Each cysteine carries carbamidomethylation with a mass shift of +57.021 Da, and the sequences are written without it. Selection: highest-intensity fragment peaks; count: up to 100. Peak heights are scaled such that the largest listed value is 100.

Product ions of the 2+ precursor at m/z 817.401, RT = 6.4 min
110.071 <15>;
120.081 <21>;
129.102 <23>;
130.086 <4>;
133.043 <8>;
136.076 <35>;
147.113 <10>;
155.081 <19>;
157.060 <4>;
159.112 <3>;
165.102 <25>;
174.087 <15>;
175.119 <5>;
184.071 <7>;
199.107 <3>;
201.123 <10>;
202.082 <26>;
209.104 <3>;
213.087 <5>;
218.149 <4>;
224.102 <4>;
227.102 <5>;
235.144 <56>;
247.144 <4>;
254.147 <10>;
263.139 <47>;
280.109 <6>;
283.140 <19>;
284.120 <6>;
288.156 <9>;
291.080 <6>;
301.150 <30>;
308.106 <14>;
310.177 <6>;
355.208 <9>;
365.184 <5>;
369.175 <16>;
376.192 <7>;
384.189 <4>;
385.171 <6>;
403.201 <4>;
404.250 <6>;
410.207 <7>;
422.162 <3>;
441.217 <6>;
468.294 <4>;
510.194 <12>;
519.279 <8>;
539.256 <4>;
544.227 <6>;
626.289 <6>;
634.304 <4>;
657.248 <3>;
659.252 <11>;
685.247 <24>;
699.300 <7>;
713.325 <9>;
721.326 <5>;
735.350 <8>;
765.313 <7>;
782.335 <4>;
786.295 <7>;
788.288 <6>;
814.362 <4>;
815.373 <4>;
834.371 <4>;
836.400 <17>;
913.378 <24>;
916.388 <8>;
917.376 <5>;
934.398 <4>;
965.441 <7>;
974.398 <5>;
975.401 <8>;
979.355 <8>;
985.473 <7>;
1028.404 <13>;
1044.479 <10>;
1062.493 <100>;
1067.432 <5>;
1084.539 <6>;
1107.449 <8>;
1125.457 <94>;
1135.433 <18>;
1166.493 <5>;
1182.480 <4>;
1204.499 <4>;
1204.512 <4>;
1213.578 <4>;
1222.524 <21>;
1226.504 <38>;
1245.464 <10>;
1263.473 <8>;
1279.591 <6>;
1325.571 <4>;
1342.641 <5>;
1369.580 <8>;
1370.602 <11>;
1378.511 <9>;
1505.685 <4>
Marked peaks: 147.113 y1, 218.149 y2, 355.208 y3, 468.294 y4, 985.473 y8, 1084.539 y9, 1213.578 y10, 1342.641 y11, 1505.685 y12, 1067.432 b8, 1166.493 b9, 1279.591 b10, 129.102 y1-H2O, 130.086 y1-NH3, 201.123 y2-NH3, 403.201 b3-H2O, 735.350 b12-H2O²⁺, 110.071 H immonium, 133.043 C(cam) immonium, 136.076 Y immonium
Putative peptide: KYEEVCEEVLHAK (prob. 90%)
Modified residues: only the fixed ones; Formula: C71H112N18O24S; Calculated mass: 1632.7818 Da; Matched intensity: 15%

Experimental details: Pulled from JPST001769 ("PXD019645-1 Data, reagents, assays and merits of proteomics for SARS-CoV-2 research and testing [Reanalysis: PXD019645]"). Cell line proteomes, likely fractionated for deep coverage and in part stable isotope labelled; LC-MS/MS on Orbitrap Fusion Lumos; reprocessed with MaxQuant. Proteins were proteolysed with trypsin. Spectra from Orbitrap Fusion Lumos.